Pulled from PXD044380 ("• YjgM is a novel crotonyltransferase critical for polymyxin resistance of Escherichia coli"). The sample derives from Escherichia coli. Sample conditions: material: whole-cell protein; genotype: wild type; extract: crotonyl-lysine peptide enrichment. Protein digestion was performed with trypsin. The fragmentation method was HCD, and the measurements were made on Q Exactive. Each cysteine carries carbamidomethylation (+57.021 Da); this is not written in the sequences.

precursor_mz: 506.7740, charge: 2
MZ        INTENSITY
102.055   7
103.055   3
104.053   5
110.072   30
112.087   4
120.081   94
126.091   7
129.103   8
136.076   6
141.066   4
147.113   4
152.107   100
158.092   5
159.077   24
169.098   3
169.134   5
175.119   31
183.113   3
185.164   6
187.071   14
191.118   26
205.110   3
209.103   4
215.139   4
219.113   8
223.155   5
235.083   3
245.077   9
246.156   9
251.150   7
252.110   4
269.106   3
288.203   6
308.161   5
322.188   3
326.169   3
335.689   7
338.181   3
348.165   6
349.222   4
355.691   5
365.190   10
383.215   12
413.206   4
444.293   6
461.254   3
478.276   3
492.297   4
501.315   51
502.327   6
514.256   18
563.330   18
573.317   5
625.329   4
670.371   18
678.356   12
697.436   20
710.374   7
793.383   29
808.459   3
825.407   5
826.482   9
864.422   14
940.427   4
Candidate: DAEK(cr)GGVLR (prob. 99%)
Chemical formula: C43H73N13O15
Bonds covered: 6 of 8
Protein: Malate:quinone oxidoreductase (mqo, P33940)
Protein positions: 428-436
Precursor neutral mass: 1011.533 Da
Residues the ladder does not order: D1-A2, G6-V7
Annotated peaks:
102.055	Imm-E
112.087	Imm-R-NH3
158.092	y1-NH3
159.077	a2
175.119	y1
187.071	b2
288.203	y2
349.222	y6^2
444.293	y4
501.315	y5
697.436	y6
826.482	y7